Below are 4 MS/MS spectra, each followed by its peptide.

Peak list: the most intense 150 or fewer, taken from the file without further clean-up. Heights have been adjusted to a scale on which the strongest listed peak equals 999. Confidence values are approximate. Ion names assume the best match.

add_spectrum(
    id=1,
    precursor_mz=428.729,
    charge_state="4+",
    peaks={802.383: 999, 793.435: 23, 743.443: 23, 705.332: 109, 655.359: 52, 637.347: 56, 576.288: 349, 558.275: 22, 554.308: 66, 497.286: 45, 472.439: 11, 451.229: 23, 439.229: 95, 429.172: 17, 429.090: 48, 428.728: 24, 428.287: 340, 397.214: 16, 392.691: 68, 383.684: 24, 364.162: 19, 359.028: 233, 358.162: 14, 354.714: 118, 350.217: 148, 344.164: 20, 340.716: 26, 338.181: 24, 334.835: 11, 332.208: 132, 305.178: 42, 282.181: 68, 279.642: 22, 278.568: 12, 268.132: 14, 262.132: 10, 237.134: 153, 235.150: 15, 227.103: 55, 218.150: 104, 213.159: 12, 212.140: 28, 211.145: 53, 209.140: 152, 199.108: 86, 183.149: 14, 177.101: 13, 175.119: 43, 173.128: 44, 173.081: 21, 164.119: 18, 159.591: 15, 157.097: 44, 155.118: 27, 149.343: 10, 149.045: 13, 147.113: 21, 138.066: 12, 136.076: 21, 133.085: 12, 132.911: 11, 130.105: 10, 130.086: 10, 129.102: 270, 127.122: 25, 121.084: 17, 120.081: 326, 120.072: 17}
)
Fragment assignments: y1+ +R (175.119), y2+ +Y (338.181), y3+ +T (439.229), y4+ +H (576.288), y5+ +E (705.332), y6+ +P (802.383), y6+++ (268.132), y7++ +V (451.229), b2+ +HV (237.134), b3+ +L (350.217), b4+ +F (497.286), b5+ +G (554.308), b6+ +T (655.359), y4-H2O+ (558.275), y4-H2O++ (279.642), y5-H2O++ (344.164), y6-H2O++ (392.691), b3-H2O+ (332.208), b8-H2O+ (793.435), a2+ (209.140), precursor++++ (428.728), internal VG-CO (129.102), internal VG (157.097), internal PE-CO (199.108), internal VL (213.159), internal PE (227.103), internal PEH (364.162), immonium F (120.081), immonium Y (136.076), immonium F iso1 (121.084), internal VG-CO iso1 (130.105)
Proposed peptide: HVLFGTVGVPEHTYR 0.99
PTMs: none | Explained intensity: 69% | Bonds covered: 12 of 14 | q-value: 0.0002 | Precursor neutral mass: 1710.887 Da

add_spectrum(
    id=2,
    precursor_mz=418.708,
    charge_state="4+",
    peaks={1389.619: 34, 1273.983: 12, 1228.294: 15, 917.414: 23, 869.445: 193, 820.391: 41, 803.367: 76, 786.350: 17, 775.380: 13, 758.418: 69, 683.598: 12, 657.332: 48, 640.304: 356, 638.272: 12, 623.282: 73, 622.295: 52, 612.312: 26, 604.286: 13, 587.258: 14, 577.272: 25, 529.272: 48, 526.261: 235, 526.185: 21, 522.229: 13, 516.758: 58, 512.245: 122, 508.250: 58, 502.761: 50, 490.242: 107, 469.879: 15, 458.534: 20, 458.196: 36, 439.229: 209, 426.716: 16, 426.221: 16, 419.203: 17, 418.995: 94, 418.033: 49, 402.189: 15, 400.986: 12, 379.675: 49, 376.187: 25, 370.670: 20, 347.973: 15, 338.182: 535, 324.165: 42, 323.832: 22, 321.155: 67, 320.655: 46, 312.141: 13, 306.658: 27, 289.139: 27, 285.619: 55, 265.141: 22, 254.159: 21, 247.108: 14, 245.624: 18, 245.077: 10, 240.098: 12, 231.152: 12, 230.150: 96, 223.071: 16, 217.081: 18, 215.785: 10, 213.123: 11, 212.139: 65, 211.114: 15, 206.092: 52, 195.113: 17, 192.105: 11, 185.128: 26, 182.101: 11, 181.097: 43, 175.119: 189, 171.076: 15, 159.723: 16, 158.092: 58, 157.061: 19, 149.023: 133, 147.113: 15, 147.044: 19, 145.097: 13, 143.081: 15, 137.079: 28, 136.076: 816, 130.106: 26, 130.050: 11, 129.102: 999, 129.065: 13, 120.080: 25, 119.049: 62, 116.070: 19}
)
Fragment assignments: y1+ +R (175.119), y2+ +Y (338.182), y3+ +T (439.229), y4+ +S (526.261), y5+ +N (640.304), y5++ (320.655), y6+ +Y (803.367), y6++ (402.189), b2+ +TK (230.150), b7+ (869.445), b8++ +Y (516.758), y1-NH3+ (158.092), y2-NH3+ (321.155), y3-H2O++ (211.114), y4-H2O+ (508.250), y5-H2O+ (622.295), y5-NH3+ (623.282), y5-NH3++ (312.141), y8-NH3++ (522.229), b2-H2O+ (212.139), b2-NH3+ (213.123), b7-H2O++ (426.221), b7-NH3++ (426.716), internal PR (254.159), internal PREE (512.245), immonium Y (136.076), immonium Y iso1 (137.079), b2+ iso1 (231.152)
Proposed peptide: TKPREEQYNSTYR 0.95
PTMs: none | Explained intensity: 55% | Bonds covered: 7 of 12 | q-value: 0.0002 | Precursor neutral mass: 1670.803 Da

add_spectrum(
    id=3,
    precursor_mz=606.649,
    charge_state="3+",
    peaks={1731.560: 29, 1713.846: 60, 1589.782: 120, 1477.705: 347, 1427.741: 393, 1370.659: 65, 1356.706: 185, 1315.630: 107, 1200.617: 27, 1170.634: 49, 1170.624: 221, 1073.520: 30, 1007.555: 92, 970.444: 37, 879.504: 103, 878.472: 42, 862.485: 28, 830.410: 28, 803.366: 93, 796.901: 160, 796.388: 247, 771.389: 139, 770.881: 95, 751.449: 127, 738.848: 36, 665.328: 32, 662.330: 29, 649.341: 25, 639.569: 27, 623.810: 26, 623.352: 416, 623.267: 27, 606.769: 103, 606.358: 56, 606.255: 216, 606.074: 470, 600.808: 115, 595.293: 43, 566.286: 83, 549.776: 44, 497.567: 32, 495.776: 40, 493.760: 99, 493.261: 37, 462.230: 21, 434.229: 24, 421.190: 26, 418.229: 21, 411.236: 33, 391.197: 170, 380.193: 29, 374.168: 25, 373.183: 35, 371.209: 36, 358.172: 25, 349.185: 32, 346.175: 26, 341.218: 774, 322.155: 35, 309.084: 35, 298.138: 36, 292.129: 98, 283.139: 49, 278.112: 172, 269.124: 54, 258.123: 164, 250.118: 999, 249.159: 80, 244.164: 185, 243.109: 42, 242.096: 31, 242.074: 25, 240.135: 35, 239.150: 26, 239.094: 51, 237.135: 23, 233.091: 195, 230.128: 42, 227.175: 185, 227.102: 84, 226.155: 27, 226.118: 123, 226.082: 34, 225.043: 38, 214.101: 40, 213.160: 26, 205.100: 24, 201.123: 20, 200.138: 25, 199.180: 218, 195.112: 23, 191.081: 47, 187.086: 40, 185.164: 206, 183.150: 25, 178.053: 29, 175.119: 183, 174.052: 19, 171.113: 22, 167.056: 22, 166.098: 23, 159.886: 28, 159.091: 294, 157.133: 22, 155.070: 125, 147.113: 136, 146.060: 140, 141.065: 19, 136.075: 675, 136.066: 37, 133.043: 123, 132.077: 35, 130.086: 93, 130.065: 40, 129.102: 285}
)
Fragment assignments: y1+ +K (147.113), y2+ +P (244.164), y3+ +P (341.218), y3++ (171.113), y6+ +PGQ (623.352), y7+ +K (751.449), y8+ +Q (879.504), y9+ +Q (1007.555), y10+ +Y (1170.624), y11+ +W (1356.706), y12+ +A (1427.741), b2+ +NY (278.112), b3+ +L (391.197), b4+ +A (462.230), b12+ (1477.705), y1-H2O+ (129.102), y1-NH3+ (130.086), y2-H2O+ (226.155), y8-NH3+ (862.485), y9-NH3++ (495.776), b3-H2O+ (373.183), b3-NH3+ (374.168), a2+ (250.118), internal PP (195.112), internal QP (226.118), internal AW-CO (230.128), internal AW (258.123), internal PGQ (283.139), internal YQ (292.129), internal LAW (371.209), internal PGQP (380.193), internal QKPG (411.236), immonium Y (136.075), immonium W (159.091)
Proposed peptide: NYLAWYQQKPGQPPK 0.99
PTMs: none | Explained intensity: 54% | Bonds covered: 11 of 14 | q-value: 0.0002 | Precursor neutral mass: 1816.925 Da

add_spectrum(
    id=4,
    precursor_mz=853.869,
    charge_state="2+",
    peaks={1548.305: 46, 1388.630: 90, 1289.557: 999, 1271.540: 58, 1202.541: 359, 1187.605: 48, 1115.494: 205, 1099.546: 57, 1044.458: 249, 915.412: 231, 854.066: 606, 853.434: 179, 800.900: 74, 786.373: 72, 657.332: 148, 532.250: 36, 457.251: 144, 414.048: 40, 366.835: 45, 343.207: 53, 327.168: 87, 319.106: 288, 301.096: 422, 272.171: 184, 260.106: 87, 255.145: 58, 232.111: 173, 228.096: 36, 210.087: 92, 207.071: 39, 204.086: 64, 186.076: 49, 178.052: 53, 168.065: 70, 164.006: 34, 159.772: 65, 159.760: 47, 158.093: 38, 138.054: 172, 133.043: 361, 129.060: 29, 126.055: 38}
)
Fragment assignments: y2+ +PR (272.171), y3+ +A (343.207), y4+ +N (457.251), y6+ +AE (657.332), y7+ +E (786.373), y8+ +E (915.412), y9+ +E (1044.458), y10+ +A (1115.494), y12+ +SS (1289.557), y13+ +V (1388.630), b3+ +GTC(+57.02) (319.106), y1-NH3+ (158.093), y2-NH3+ (255.145), y12-H2O+ (1271.540), b3-H2O+ (301.096), internal C(+57.02)V-CO (232.111), internal C(+57.02)V (260.106), immonium C(cam) (133.043)
Proposed peptide: GTC(+57.02)VSSAEEEAENAPR 0.99
PTMs: carbamidomethylation on C3 | Explained intensity: 62% | Bonds covered: 10 of 15 | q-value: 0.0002 | Precursor neutral mass: 1705.723 Da

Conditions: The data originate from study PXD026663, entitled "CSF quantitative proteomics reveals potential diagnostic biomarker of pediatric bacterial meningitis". Species sampled: Homo sapiens. Enzymatic digestion was performed using trypsin. The experiment used Q Exactive as its mass spectrometer. Fragment peaks have been charge-reduced to 1+ wherever their charge could be determined.